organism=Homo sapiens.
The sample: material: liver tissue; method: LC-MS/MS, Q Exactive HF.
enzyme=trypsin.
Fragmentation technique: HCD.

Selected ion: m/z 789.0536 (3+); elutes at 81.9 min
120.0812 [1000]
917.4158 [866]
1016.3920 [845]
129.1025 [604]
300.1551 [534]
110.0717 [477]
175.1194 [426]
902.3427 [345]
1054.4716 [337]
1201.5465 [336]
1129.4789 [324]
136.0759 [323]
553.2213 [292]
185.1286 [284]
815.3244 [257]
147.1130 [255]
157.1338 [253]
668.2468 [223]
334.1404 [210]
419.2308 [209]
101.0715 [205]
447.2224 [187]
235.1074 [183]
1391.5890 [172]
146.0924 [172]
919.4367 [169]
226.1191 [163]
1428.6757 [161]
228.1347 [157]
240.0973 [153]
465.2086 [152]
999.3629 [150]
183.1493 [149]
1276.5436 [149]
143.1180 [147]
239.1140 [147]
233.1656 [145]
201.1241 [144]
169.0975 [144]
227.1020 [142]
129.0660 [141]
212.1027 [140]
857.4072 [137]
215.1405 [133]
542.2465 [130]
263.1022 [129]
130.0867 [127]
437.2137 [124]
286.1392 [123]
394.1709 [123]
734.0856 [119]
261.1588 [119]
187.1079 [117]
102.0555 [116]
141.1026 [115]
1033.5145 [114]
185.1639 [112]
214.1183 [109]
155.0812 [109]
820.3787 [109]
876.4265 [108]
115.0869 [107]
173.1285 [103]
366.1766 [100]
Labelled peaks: a1 at 101.07, H immonium at 110.07, F immonium at 120.08, Y immonium at 136.08, y1 at 175.12, internal GPA at 226.12, b2-H2O at 239.11, b2-NH3 at 240.10, internal AVD at 286.14, b4-NH3 at 394.17, b5-NH3 at 465.21, y14²⁺ at 857.41, y7 at 917.42, b11-H2O at 1033.51, y8 at 1054.47, y9 at 1201.55, y11 at 1428.68
Hits:
  QQGPAAVDAVNIFHPYFYGDR (high)
Monoisotopic mass: 2364.1287 Da; Bonds covered: 6 of 20; From protein: WD repeat- and FYVE domain-containing protein 4 (WDFY4, Q6ZS81); Residues: 2764-2784; Organism: Homo sapiens; Stretches of unproven order: Q1-V7, D8-V10, N11-I12, P15-D20